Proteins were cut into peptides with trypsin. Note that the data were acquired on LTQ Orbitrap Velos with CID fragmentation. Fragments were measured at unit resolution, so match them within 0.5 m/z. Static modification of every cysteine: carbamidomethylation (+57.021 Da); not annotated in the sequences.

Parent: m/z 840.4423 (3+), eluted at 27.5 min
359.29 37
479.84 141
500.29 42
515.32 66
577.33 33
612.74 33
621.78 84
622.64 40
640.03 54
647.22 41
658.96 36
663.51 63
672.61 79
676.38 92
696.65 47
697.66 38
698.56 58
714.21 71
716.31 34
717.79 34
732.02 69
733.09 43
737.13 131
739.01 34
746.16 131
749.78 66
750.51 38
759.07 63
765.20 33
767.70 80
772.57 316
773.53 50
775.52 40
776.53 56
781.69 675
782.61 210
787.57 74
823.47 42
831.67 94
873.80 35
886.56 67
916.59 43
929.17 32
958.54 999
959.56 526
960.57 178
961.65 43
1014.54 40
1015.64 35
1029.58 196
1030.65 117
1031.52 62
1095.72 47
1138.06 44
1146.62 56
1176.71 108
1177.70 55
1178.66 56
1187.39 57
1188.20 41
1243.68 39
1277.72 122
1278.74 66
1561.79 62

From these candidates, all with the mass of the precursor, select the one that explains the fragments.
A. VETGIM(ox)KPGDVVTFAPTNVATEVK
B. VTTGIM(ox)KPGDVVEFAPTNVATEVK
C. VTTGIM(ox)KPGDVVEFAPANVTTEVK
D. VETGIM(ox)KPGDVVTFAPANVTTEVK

Best fit: D
Matched b and y ions stand at 18 for A, 13 for B, 15 for C and 20 for D.

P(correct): 0.98
Ion assignments:
  479.84 y9^2+
  500.29 b5
  515.32 y10^2+
  577.33 y5
  621.78 b12^2+
  647.22 b6
  672.61 b13^2+
  676.38 y6
  737.13 b14-H2O^2+
  746.16 b14^2+
  772.57 b15-H2O^2+
  775.52 b7
  781.69 b15^2+
  958.54 y9
  959.56 y9 isotope
  1029.58 y10
  1030.65 y10 isotope
  1095.72 y21^2+
  1176.71 y11
  1177.70 y11 isotope
  1277.72 y12
  1278.74 y12 isotope
  1561.79 b15